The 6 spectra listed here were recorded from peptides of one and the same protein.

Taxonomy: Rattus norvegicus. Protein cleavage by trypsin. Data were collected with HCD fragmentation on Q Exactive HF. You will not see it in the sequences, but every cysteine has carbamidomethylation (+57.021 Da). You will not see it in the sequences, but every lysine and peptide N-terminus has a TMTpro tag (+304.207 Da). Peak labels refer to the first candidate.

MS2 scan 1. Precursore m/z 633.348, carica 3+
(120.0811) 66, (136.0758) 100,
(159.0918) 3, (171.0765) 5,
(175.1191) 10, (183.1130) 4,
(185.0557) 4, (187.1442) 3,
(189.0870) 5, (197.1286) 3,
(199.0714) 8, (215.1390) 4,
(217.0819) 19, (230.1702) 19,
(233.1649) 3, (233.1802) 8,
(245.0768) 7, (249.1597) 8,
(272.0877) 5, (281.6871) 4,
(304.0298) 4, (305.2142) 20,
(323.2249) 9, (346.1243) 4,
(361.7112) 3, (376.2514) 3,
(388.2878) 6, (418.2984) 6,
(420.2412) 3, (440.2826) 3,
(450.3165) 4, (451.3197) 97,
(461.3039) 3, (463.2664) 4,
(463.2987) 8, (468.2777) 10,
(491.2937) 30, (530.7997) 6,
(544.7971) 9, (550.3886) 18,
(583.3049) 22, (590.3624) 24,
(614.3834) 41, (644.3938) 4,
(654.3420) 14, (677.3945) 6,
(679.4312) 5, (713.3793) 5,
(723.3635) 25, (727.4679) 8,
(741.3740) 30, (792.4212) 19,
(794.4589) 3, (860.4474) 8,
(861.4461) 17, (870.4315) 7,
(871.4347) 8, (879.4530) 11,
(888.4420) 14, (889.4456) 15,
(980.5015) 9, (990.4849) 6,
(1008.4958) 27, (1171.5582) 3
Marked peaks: 451.32 -> y1+ +K | 614.38 -> y2+ +Y | 727.47 -> y3+ +L | 491.29 -> b1+ +W | 590.36 -> b2+ +V | 677.39 -> b3+ +S | 792.42 -> b4+ +D | 879.45 -> b5+ +S | 1008.50 -> b6+ +E | 1171.56 -> b7+ +Y | 544.80 -> y6-H2O++ | 861.45 -> b5-H2O+ | 990.48 -> b6-H2O+ | 463.30 -> a1+ | 980.50 -> a6+ | 189.09 -> internal SE-CO | 199.07 -> internal SE-H2O | 217.08 -> internal SE | 136.08 -> imm. Y | 159.09 -> imm. W | 305.21 -> tag ion
Interpretation: WVSDSEYLYK
How sure: high, 90%

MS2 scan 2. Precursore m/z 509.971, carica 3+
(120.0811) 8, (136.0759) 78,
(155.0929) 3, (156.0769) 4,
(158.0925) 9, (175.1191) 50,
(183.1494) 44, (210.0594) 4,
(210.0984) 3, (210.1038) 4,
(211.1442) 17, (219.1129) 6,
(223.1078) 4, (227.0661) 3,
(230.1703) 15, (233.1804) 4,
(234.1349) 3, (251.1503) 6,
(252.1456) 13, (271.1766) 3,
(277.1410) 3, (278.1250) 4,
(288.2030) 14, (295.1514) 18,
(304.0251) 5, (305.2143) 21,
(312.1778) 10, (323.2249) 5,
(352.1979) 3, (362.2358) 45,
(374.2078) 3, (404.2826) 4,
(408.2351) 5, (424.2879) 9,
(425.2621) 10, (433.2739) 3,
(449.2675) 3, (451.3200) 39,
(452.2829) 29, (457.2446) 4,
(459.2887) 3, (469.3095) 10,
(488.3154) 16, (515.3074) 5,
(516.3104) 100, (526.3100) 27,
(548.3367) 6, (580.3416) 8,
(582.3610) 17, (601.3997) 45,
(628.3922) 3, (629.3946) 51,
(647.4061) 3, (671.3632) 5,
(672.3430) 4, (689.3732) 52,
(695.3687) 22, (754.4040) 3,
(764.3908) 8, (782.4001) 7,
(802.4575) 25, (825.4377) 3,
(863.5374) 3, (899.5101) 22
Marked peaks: 175.12 -> y1+ +R | 312.18 -> y2+ +H | 425.26 -> y3+ +L | 526.31 -> y4+ +T | 689.37 -> y5+ +Y | 802.46 -> y6+ +L | 899.51 -> y7+ +P | 362.24 -> b1+ +G | 459.29 -> b2+ +P | 516.31 -> b3+ +G | 629.39 -> b4+ +L | 158.09 -> y1-NH3+ | 295.15 -> y2-NH3+ | 408.24 -> y3-NH3+ | 671.36 -> y5-H2O+ | 672.34 -> y5-NH3+ | 488.32 -> a3+ | 601.40 -> a4+ | 183.15 -> internal LP-CO | 211.14 -> internal LP | 251.15 -> internal LH | 352.20 -> internal TLH | 374.21 -> internal PLY | 136.08 -> imm. Y | 305.21 -> tag ion
Interpretation: GPGLPLYTLHR
How sure: very high, 99%

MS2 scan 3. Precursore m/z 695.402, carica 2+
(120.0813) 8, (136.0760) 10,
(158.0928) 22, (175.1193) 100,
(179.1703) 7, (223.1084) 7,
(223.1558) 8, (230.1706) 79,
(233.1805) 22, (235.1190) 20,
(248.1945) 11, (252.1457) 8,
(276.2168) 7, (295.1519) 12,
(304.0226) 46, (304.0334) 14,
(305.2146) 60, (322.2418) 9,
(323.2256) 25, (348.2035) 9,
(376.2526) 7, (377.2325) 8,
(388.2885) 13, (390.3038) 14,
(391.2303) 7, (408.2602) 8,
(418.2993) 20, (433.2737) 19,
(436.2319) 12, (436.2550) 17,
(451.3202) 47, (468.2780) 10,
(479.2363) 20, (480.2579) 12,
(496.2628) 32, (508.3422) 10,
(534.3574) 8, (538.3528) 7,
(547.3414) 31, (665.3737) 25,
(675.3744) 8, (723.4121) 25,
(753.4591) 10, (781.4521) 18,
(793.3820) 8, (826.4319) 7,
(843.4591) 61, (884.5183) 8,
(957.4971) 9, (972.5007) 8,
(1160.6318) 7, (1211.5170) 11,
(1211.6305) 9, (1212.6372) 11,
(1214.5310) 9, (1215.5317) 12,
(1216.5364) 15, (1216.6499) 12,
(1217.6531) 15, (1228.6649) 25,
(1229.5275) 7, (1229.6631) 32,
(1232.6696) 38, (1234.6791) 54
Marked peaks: 175.12 -> y1+ +R | 496.26 -> y4+ +PSH | 843.46 -> y7+ +PHL | 972.50 -> y8+ +E | 418.30 -> b1+ +I | 547.34 -> b2+ +E | 781.45 -> b4+ +PH | 391.23 -> b4++ | 158.09 -> y1-NH3+ | 295.15 -> y2-NH3+ | 479.24 -> y4-NH3+ | 826.43 -> y7-NH3+ | 390.30 -> a1+ | 753.46 -> a4+ | 348.20 -> internal PHL | 305.21 -> tag ion
Interpretation: IEPHLPSHR
How sure: very high, 99%

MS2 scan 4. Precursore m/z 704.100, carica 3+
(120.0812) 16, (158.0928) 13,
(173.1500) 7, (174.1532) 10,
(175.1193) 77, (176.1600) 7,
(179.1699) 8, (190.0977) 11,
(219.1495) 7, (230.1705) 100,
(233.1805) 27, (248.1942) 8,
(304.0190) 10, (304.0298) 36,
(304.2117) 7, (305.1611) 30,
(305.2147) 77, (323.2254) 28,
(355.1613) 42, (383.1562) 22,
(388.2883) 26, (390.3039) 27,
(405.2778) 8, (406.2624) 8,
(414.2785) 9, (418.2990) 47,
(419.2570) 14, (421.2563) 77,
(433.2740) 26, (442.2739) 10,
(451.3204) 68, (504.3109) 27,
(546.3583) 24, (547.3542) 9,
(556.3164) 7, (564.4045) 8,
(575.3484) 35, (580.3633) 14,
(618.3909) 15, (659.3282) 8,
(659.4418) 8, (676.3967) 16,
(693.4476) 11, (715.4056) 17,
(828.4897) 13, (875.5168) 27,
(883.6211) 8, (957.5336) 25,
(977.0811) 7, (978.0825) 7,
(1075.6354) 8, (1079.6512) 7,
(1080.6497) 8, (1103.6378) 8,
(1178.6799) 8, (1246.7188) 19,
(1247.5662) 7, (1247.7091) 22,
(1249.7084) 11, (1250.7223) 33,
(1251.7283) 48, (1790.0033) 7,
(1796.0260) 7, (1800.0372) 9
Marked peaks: 451.32 -> y1+ +K | 883.62 -> y2+ +K | 618.39 -> y5++ +HTN | 418.30 -> b1+ +I | 546.36 -> b2+ +Q | 659.44 -> b3+ +L | 875.52 -> b5+ +TD | 390.30 -> a1+ | 305.21 -> tag ion
Interpretation: IQLTDHTNKK
How sure: very high, 99%

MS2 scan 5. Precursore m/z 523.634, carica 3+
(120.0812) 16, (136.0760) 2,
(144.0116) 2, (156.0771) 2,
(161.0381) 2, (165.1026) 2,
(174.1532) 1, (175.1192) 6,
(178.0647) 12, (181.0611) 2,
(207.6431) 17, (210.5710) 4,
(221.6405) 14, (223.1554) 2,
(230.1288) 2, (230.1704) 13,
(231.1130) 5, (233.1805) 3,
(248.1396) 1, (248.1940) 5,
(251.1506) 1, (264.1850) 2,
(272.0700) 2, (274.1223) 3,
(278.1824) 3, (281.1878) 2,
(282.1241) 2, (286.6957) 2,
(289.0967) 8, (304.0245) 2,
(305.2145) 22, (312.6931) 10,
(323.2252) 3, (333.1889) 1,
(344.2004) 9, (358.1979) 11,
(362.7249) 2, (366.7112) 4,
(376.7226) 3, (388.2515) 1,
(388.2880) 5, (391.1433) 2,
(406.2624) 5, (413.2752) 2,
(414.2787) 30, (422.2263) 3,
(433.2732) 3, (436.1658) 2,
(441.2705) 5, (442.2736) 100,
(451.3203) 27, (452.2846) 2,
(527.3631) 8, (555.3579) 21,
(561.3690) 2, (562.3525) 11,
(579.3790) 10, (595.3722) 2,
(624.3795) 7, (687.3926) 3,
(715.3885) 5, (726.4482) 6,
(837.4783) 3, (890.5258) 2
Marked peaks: 451.32 -> y1+ +K | 579.38 -> y2+ +Q | 726.45 -> y3+ +F | 442.27 -> b1+ +H | 221.64 -> b1++ | 555.36 -> b2+ +I | 278.18 -> b2++ | 715.39 -> b3+ +C | 358.20 -> b3++ | 422.23 -> b4++ +Q | 561.37 -> y2-H2O+ | 562.35 -> y2-NH3+ | 837.48 -> y4-NH3+ | 414.28 -> a1+ | 527.36 -> a2+ | 687.39 -> a3+ | 274.12 -> internal IC | 289.10 -> internal CQ | 436.17 -> internal CQF | 120.08 -> imm. F | 305.21 -> tag ion
Interpretation: HICQFQK
How sure: very high, 99%

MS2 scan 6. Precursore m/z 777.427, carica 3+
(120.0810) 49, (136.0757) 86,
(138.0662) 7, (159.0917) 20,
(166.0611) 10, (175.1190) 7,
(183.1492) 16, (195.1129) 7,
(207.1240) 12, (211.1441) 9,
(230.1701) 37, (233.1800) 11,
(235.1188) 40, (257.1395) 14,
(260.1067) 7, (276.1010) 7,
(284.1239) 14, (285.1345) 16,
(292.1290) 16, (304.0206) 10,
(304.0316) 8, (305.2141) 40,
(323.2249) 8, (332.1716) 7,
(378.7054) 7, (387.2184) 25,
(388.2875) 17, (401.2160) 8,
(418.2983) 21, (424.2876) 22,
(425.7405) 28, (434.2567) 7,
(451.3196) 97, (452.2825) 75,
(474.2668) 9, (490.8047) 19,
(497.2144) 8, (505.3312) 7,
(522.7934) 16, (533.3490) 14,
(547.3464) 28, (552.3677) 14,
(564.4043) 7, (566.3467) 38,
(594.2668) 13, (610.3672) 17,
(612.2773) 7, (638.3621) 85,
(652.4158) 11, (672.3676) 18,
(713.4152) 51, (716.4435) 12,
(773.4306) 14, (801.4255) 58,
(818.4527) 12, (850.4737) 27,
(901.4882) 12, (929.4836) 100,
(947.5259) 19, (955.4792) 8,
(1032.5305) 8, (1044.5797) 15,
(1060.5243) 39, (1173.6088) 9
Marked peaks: 451.32 -> y1+ +K | 566.35 -> y2+ +D | 713.42 -> y3+ +F | 850.47 -> y4+ +H | 425.74 -> y4++ | 947.53 -> y5+ +P | 474.27 -> y5++ | 1044.58 -> y6+ +P | 522.79 -> y6++ | 452.28 -> b1+ +F | 638.36 -> b2+ +W | 801.43 -> b3+ +Y | 929.48 -> b4+ +Q | 1060.52 -> b5+ +M | 1173.61 -> b6+ +I | 424.29 -> a1+ | 610.37 -> a2+ | 773.43 -> a3+ | 901.49 -> a4+ | 1032.53 -> a5+ | 183.15 -> internal LP-CO | 195.11 -> internal PP | 207.12 -> internal PH-CO | 211.14 -> internal LP | 235.12 -> internal PH | 257.14 -> internal HF-CO | 260.11 -> internal QM | 285.13 -> internal HF | 292.13 -> internal YQ | 332.17 -> internal PPH | 497.21 -> internal PHFD | 594.27 -> internal PPHFD | 120.08 -> imm. F | 136.08 -> imm. Y | 159.09 -> imm. W | 305.21 -> tag ion
Interpretation: FWYQMILPPHFDK
How sure: very high, 99%

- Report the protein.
  Dipeptidyl peptidase 4 (Dpp4, P14740).

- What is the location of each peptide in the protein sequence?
  WVSDSEYLYK (60-69), IEPHLPSHR (174-182), HICQFQK (381-387), IQLTDHTNKK (435-444), GPGLPLYTLHR (475-485), FWYQMILPPHFDK (525-537).

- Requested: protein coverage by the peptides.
  They cover 60 of 767 residues (8%).